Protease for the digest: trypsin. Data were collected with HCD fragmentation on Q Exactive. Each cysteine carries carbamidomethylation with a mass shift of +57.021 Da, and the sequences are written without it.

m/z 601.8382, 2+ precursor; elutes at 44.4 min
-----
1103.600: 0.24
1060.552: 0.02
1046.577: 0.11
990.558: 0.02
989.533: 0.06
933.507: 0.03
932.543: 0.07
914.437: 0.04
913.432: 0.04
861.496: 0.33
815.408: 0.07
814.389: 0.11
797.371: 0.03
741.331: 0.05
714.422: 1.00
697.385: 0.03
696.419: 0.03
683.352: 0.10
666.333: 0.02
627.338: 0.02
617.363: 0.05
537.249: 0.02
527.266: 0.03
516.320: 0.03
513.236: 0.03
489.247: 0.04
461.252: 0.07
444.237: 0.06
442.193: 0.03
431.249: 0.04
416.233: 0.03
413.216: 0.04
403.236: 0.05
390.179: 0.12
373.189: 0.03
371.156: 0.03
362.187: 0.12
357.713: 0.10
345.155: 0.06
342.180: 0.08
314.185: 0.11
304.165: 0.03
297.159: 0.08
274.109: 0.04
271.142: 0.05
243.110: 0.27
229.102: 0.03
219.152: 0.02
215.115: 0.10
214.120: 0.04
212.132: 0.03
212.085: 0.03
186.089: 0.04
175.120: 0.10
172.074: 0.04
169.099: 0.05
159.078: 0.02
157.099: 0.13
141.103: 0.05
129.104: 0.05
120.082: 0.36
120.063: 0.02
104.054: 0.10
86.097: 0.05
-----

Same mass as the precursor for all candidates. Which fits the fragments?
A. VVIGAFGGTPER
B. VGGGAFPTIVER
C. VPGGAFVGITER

Pick B, VGGGAFPTIVER.

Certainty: very high, 99%
Peaks accounted for: 175.120 -> y1 | 304.165 -> y2 | 403.236 -> y3 | 516.320 -> y4 | 617.363 -> y5 | 714.422 -> y6 | 357.713 -> y6++ | 861.496 -> y7 | 431.249 -> y7++ | 932.543 -> y8 | 989.533 -> y9 | 1046.577 -> y10 | 1103.600 -> y11 | 157.099 -> b2 | 214.120 -> b3 | 271.142 -> b4 | 342.180 -> b5 | 489.247 -> b6 | 696.419 -> y6-H2O | 697.385 -> y6-NH3 | 129.104 -> a2 | 314.185 -> a5 | 461.252 -> a6 | 172.074 -> internal GGG | 186.089 -> internal GGA | 243.110 -> internal GGGA | 373.189 -> internal GAFP | 86.097 -> imm(L/I) | 120.082 -> imm(F)